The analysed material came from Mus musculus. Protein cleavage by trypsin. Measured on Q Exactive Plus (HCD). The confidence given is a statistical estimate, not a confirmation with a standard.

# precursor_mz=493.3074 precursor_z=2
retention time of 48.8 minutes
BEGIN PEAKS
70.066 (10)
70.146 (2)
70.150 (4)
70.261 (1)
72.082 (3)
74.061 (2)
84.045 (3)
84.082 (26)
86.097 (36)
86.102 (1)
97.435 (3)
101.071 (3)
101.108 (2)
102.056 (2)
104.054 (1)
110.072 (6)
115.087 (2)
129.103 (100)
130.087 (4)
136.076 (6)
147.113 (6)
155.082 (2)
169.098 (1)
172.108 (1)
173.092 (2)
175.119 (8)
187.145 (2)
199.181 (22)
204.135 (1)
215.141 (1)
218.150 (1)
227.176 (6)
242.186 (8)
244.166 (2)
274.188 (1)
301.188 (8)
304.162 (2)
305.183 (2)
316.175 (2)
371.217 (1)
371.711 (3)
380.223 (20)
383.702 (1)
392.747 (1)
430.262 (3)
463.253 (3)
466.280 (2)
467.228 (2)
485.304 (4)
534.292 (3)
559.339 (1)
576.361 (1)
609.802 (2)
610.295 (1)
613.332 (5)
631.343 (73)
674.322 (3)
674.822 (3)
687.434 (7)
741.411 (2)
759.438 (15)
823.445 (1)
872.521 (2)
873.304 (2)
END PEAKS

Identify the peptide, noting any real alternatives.
LLKPASAGTK
Match probability: 0.99

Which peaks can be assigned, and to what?
70.066	imm P
74.061	imm T
84.082	imm K-NH3
86.097	imm L/I
101.108	imm K
129.103	y1-H2O+
130.087	y1-NH3+
147.113	y1+
169.098	int PA
199.181	a2+
227.176	b2+
242.186	int LK
305.183	y3+
316.175	y7++
371.217	y8-H2O++
371.711	y8-NH3++
380.223	y8++
463.253	y5+
534.292	y6+
613.332	y7-H2O+
631.343	y7+
759.438	y8+
872.521	y9+

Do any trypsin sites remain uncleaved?
No missed sites.

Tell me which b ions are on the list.
b2.

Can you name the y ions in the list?
y1, y3, y5, y6, y7, y8 and y9.

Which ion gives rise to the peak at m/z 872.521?
Identity of m/z 872.521: y9+ - the last 9 residues (LKPASAGTK), charge 1+.